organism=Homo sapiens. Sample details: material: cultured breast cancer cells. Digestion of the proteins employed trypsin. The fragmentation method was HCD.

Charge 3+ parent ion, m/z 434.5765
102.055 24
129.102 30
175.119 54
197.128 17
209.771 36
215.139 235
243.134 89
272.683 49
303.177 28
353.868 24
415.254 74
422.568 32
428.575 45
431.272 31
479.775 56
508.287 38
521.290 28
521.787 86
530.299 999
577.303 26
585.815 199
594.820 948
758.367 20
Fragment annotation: {"y1 +R": 175.119, "y2 +Q": 303.177, "y3 +K": 431.272, "y4++ +L": 272.683, "y6++ +RE": 415.254, "y7++ +E": 479.775, "y8++ +T": 530.299, "y8+++": 353.868, "y9++ +E": 594.820, "b2 +LE": 243.134, "b6": 758.367, "y8-H2O++": 521.290, "y8-NH3++": 521.787, "y9-H2O++": 585.815, "a2": 215.139, "precursor-H2O+++": 428.575, "Imm-E": 102.055}
Leading candidate: LETERELKQR
Posterior probability: 99%
Modifications: none
Molecular formula: C54H96N18O19
Calculated mass: 1300.7099 Da
Precursor mass error: -1.7 ppm
Cleavages seen: 8 of 9
Protein match: Citron Rho-interacting kinase (CIT, O14578)
Protein's organism: Homo sapiens
Precursor neutral mass: 1300.708 Da
Order not shown by the fragments: R5-E6